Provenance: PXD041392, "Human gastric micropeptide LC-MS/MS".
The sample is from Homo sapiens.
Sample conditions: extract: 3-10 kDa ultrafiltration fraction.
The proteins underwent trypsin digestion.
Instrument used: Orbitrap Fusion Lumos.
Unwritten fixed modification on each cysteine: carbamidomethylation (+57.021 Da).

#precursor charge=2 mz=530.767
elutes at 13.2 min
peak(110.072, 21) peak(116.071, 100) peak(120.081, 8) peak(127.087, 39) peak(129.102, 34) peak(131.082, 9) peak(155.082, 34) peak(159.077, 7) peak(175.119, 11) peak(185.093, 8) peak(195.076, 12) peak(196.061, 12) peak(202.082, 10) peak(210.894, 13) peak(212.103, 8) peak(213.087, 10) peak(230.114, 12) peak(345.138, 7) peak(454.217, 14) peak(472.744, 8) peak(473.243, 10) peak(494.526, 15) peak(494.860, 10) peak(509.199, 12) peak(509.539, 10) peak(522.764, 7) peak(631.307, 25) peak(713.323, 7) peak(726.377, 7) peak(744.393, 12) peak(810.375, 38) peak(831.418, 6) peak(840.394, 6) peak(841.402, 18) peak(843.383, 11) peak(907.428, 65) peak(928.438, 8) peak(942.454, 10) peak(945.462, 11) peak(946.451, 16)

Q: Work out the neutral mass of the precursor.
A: The m/z less the proton mass (1.00728), all multiplied by 2, is 1059.519 Da.

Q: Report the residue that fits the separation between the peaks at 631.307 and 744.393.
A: Observed difference: 113.086. Matching residue: leucine or isoleucine (L/I). Residue mass: 113.084.

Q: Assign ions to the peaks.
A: y1 at 116.071 | a2 at 131.082 | b2 at 159.077 | y2-H2O at 212.103 | y2-NH3 at 213.087 | y2 at 230.114 | b9++ at 473.243 | b6 at 631.307 | b7-H2O at 726.377 | b7 at 744.393 | b8 at 831.418 | b9-NH3 at 928.438 | b9 at 945.462

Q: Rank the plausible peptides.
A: GTKSEQLSNP
Confidence: almost certain, 99%

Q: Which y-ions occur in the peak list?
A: y1 and y2.

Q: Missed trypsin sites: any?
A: The chain stayed uncut after K3, which makes 1.

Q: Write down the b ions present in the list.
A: b2, b6, b7, b8 and b9.